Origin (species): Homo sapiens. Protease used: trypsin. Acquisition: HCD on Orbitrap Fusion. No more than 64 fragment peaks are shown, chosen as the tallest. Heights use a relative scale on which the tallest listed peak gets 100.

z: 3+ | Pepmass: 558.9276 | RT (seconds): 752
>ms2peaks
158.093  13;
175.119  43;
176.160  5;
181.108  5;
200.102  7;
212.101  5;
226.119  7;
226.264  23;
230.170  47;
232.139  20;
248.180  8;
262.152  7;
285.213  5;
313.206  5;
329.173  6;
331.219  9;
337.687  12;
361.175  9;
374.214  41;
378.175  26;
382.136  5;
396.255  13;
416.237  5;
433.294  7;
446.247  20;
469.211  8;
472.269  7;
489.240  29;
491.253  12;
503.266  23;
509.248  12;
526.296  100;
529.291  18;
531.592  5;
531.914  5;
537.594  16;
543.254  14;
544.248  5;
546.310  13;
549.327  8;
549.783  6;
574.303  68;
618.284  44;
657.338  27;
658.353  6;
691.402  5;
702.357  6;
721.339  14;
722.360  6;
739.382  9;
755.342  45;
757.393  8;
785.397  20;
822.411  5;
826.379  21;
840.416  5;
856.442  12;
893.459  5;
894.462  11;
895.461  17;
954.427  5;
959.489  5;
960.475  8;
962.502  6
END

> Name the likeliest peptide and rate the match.
(+229.16)-TDGAM(+15.99)QAHEDAQR
Reliability: secure, 99%

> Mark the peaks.
158.093 → y1-NH3
175.119 → y1
200.102 → internal QA
230.170 → cleaved tag
331.219 → b1
374.214 → y3
378.175 → y6^2
382.136 → internal HED
446.247 → b2
469.211 → y8-NH3^2
489.240 → y4
503.266 → b3
537.594 → precursor-CH4SO^3
546.310 → a4
574.303 → b4
618.284 → y5
657.338 → b5-CH4SO
721.339 → b5
755.342 → y6
785.397 → b6-CH4SO
826.379 → y7

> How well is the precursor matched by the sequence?
The expected m/z is 558.9283, making the error -1.2 ppm.